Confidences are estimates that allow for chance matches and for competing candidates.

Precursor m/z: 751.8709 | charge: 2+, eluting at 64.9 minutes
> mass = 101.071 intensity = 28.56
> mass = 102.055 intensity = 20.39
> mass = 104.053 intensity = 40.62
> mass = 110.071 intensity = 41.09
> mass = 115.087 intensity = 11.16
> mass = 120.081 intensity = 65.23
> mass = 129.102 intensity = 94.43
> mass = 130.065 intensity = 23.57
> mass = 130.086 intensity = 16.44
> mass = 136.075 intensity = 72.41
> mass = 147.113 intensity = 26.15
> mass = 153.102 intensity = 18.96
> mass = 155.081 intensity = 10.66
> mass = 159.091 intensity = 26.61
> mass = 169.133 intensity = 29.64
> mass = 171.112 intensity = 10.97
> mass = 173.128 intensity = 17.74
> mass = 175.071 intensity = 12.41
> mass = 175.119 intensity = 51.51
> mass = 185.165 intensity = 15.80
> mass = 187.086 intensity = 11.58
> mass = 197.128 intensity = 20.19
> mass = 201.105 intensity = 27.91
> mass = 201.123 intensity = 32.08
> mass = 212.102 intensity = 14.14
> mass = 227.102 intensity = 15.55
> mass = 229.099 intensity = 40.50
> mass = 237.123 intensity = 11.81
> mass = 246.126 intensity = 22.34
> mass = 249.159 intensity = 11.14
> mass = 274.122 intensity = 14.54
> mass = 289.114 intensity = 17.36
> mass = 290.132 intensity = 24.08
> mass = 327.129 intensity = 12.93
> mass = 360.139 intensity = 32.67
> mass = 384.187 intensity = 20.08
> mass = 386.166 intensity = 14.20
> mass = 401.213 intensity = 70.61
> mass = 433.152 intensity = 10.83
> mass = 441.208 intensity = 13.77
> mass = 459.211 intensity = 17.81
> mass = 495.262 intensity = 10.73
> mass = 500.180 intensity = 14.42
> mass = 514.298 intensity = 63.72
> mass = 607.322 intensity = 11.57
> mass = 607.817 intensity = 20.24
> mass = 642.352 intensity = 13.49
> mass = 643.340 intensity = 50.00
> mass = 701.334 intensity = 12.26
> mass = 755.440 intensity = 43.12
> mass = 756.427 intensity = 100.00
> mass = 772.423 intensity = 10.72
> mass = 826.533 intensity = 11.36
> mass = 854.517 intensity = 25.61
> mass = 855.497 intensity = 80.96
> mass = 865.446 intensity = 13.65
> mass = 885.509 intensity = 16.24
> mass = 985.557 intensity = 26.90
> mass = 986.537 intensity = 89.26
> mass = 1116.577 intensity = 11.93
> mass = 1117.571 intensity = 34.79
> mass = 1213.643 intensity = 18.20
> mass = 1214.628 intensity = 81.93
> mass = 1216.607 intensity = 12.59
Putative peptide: SSNPMMVLQ[+0.9840]LPER
Estimated probability: 0.99
Theoretical neutral mass: 1501.7269 Da; Mass error: +0.2 ppm; Matched intensity: 51%; Backbone bonds with an ion: 10 of 12; Organism: Homo sapiens; Residues the ladder does not order: P11-E12
Fragment annotation:
> mass = 101.071 intensity = 28.56 label = none
> mass = 102.055 intensity = 20.39 label = imm(E)
> mass = 104.053 intensity = 40.62 label = imm(M)
> mass = 110.071 intensity = 41.09 label = none
> mass = 115.087 intensity = 11.16 label = none
> mass = 120.081 intensity = 65.23 label = none
> mass = 129.102 intensity = 94.43 label = none
> mass = 130.065 intensity = 23.57 label = none
> mass = 130.086 intensity = 16.44 label = none
> mass = 136.075 intensity = 72.41 label = none
> mass = 147.113 intensity = 26.15 label = none
> mass = 153.102 intensity = 18.96 label = none
> mass = 155.081 intensity = 10.66 label = none
> mass = 159.091 intensity = 26.61 label = none
> mass = 169.133 intensity = 29.64 label = none
> mass = 171.112 intensity = 10.97 label = none
> mass = 173.128 intensity = 17.74 label = none
> mass = 175.071 intensity = 12.41 label = b2
> mass = 175.119 intensity = 51.51 label = y1
> mass = 185.165 intensity = 15.80 label = none
> mass = 187.086 intensity = 11.58 label = none
> mass = 197.128 intensity = 20.19 label = none
> mass = 201.105 intensity = 27.91 label = int(PM-CO)
> mass = 201.123 intensity = 32.08 label = none
> mass = 212.102 intensity = 14.14 label = int(NP)
> mass = 227.102 intensity = 15.55 label = int(PE)
> mass = 229.099 intensity = 40.50 label = int(PM)
> mass = 237.123 intensity = 11.81 label = none
> mass = 246.126 intensity = 22.34 label = none
> mass = 249.159 intensity = 11.14 label = none
> mass = 274.122 intensity = 14.54 label = none
> mass = 289.114 intensity = 17.36 label = b3
> mass = 290.132 intensity = 24.08 label = none
> mass = 327.129 intensity = 12.93 label = none
> mass = 360.139 intensity = 32.67 label = int(PMM)
> mass = 384.187 intensity = 20.08 label = y3-NH3
> mass = 386.166 intensity = 14.20 label = b4
> mass = 401.213 intensity = 70.61 label = y3
> mass = 433.152 intensity = 10.83 label = none
> mass = 441.208 intensity = 13.77 label = none
> mass = 459.211 intensity = 17.81 label = int(PMMV)
> mass = 495.262 intensity = 10.73 label = none
> mass = 500.180 intensity = 14.42 label = b5-NH3
> mass = 514.298 intensity = 63.72 label = y4
> mass = 607.322 intensity = 11.57 label = none
> mass = 607.817 intensity = 20.24 label = y10++
> mass = 642.352 intensity = 13.49 label = none
> mass = 643.340 intensity = 50.00 label = y5
> mass = 701.334 intensity = 12.26 label = int(PMMVLQ[+0.9840])
> mass = 755.440 intensity = 43.12 label = none
> mass = 756.427 intensity = 100.00 label = y6
> mass = 772.423 intensity = 10.72 label = none
> mass = 826.533 intensity = 11.36 label = none
> mass = 854.517 intensity = 25.61 label = none
> mass = 855.497 intensity = 80.96 label = y7
> mass = 865.446 intensity = 13.65 label = none
> mass = 885.509 intensity = 16.24 label = none
> mass = 985.557 intensity = 26.90 label = none
> mass = 986.537 intensity = 89.26 label = y8
> mass = 1116.577 intensity = 11.93 label = none
> mass = 1117.571 intensity = 34.79 label = y9
> mass = 1213.643 intensity = 18.20 label = none
> mass = 1214.628 intensity = 81.93 label = y10
> mass = 1216.607 intensity = 12.59 label = none

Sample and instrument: The sample derives from Homo sapiens. The sample: material: ejaculated spermatozoa. Enzymatic digestion was performed using trypsin. Fragmentation used: HCD.